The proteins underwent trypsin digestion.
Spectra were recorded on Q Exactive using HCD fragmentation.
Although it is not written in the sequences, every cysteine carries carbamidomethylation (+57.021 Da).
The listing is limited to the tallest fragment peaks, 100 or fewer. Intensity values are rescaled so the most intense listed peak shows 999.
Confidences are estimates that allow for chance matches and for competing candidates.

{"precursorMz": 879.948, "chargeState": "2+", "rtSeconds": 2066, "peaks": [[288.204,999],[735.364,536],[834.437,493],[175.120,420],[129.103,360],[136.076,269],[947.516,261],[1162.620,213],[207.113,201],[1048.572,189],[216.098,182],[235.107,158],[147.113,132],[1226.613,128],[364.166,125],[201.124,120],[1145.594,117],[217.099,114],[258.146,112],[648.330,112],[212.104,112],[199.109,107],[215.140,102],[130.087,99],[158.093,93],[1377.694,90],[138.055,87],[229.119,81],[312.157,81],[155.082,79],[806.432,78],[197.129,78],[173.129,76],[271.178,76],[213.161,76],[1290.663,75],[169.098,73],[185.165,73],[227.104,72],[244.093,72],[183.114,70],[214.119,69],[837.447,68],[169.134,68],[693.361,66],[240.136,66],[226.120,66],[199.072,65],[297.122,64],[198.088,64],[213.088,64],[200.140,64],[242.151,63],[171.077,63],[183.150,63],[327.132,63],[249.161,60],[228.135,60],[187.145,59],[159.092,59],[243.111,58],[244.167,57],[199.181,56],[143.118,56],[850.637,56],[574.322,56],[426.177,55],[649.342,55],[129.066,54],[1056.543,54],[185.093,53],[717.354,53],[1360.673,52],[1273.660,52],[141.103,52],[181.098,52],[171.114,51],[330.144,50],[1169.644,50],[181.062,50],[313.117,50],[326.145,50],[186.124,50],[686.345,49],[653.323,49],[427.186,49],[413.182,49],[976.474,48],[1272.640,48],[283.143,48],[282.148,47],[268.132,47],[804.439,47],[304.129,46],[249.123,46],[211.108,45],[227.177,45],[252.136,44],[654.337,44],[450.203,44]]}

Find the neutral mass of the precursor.
Multiplying (m/z − 1.00728) by 2 gives a neutral mass of 1757.881 Da.

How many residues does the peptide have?
16 residues long.

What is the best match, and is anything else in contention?
1) FSFSQNTLVSSSADLR (prob. 0.99)

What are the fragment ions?
158.093 = y1-NH3+; 175.120 = y1+; 185.165 = internal-LV-CO; 187.145 = internal-TL-CO; 197.129 = internal-TL-H2O; 198.088 = internal-SQ-H2O; 201.124 = internal-DL-CO; 207.113 = a2+; 213.161 = internal-LV; 215.140 = internal-TL; 216.098 = internal-SQ; 217.099 = b2-H2O+; 229.119 = internal-DL; 235.107 = b2+; 243.111 = internal-QN; 271.178 = y2-NH3+; 288.204 = y2+; 330.144 = internal-SQN; 364.166 = b3-H2O+; 648.330 = y6+; 717.354 = y7-H2O+; 735.364 = y7+; 834.437 = y8+; 947.516 = y9+; 1048.572 = y10+; 1145.594 = y11-NH3+; 1162.620 = y11+; 1272.640 = y12-H2O+; 1273.660 = y12-NH3+; 1290.663 = y12+; 1360.673 = y13-NH3+; 1377.694 = y13+

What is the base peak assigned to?
Assignment for m/z 288.204: y2+, i.e. the last 2 residues (LR), charge 1+.

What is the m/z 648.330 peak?
That peak, m/z 648.330, is y6+: the last 6 residues (SSADLR), charge 1+.